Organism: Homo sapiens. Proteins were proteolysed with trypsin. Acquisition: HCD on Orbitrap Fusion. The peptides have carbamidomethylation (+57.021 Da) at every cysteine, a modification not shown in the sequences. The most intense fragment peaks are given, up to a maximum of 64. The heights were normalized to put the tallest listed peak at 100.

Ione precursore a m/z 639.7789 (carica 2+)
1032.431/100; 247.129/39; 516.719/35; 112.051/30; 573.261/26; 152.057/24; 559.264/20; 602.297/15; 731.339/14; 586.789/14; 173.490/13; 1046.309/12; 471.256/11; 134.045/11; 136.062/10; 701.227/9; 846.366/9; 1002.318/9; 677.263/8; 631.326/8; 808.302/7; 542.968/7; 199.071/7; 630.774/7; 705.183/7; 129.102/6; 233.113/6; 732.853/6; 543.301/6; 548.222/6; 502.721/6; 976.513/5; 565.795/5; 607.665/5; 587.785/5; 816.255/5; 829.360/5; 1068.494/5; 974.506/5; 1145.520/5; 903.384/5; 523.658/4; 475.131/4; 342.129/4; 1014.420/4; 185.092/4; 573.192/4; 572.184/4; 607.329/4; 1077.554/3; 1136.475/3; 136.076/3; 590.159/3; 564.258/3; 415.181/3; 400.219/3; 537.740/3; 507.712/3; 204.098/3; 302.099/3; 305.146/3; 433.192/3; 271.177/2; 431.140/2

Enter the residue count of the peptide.
Its length is 12 residues.

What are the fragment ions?
134.045 (y1 +D), 247.129 (y2 +I), 433.192 (y4 +GE), 548.222 (y5 +D), 677.263 (y6 +E), 808.302 (y7 +M), 1136.475 (y10 +KEA), 271.177 (b3 +AAK), 400.219 (b4 +E), 471.256 (b5 +A), 602.297 (b6 +M), 731.339 (b7 +E), 846.366 (b8 +D), 903.384 (b9 +G), 1032.431 (b10 +E), 516.719 (b10²⁺), 1145.520 (b11 +I), 573.261 (b11²⁺), 415.181 (y4-H2O), 1014.420 (b10-H2O), 507.712 (b10-H2O²⁺), 564.258 (b11-H2O²⁺), 630.774 (precursor-H2O²⁺), 302.099 (EDG internal), 431.140 (EDGE internal)

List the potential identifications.
* AAKEAMEDGEID 99%

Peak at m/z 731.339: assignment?
m/z 731.339 is assigned as b7, that is, the first 7 residues (AAKEAME), charge 1+.

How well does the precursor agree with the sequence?
Expected m/z 639.7795; deviation -1.0 ppm.